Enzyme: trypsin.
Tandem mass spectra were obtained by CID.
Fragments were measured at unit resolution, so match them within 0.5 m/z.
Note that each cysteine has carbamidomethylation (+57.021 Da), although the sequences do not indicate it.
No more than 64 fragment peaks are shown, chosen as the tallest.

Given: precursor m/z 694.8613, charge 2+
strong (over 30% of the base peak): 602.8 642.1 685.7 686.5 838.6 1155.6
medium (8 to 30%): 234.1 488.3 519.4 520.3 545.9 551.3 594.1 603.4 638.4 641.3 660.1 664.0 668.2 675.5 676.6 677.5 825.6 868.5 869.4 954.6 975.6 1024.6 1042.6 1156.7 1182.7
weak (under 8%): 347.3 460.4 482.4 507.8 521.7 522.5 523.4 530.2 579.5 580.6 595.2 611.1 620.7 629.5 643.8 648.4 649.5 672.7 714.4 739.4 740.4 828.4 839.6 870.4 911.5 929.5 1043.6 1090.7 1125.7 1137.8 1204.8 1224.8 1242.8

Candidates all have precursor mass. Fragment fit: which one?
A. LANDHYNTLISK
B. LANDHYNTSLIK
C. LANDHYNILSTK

The answer is A.

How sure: 99%
What each peak is: 234.1 is y2; 347.3 is y3; 460.4 is y4; 488.3 is y8^2; 545.9 is y9^2; 551.3 is b5; 594.1 is y10-H2O^2; 602.8 is y10^2; 638.4 is y11^2; 675.5 is y6; 685.7 is precursor-H2O^2; 714.4 is b6; 828.4 is b7; 838.6 is y7; 839.6 is y7 iso1; 911.5 is b8-H2O; 929.5 is b8; 975.6 is y8; 1024.6 is b9-H2O; 1042.6 is b9; 1043.6 is b9 iso1; 1090.7 is y9; 1155.6 is b10; 1156.7 is b10 iso1; 1224.8 is b11-H2O; 1242.8 is b11